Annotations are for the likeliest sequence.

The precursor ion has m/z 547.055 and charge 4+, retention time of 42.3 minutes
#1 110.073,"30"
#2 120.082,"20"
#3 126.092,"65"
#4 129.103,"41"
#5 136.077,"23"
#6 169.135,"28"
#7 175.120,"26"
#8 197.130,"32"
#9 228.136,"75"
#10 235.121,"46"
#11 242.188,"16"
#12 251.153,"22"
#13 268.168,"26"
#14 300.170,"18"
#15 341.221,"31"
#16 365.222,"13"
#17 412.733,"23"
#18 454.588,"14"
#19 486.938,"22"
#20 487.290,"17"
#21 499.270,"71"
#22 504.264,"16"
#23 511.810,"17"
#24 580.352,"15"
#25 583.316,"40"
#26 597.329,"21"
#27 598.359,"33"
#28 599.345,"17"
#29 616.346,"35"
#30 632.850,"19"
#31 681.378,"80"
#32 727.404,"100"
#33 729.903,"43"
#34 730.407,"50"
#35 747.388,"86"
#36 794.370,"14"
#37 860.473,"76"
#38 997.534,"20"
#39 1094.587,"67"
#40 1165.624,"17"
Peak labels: {"175.120": "y1 +R", "616.346": "y5", "747.388": "y6 +M", "860.473": "y7 +L", "997.534": "y8 +H", "499.270": "y8++", "1094.587": "y9 +P", "1165.624": "y10 +A", "583.316": "y10++", "632.850": "y11++ +V", "681.378": "y12++ +P", "454.588": "y12+++", "729.903": "y13++ +P", "486.938": "y13+++", "228.136": "b2 +[Acetyl]-GK", "341.221": "b3 +I", "598.359": "b5 +KE", "727.404": "b6 +E", "412.733": "b7++ +P", "580.352": "b5-H2O", "169.135": "int PV-CO", "197.130": "int PV", "235.121": "int PH", "242.188": "int KI", "251.153": "int HL", "268.168": "int PVA", "365.222": "int PPVA", "110.073": "Imm-H", "730.407": "y13++ M+1"}
Candidate peptides:
#1 [Acetyl]-GKIKEEPPVAPHLMEQLAR: firm
Modifications: acetylation on the N-terminus; Molecular formula: C97H161N27O28S; Backbone bonds with an ion: 13 of 18; Order not fixed by the main ion series: G1-K2, K4-E5, E15-A18

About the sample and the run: Sample organism: Homo sapiens. Acquired with HCD fragmentation.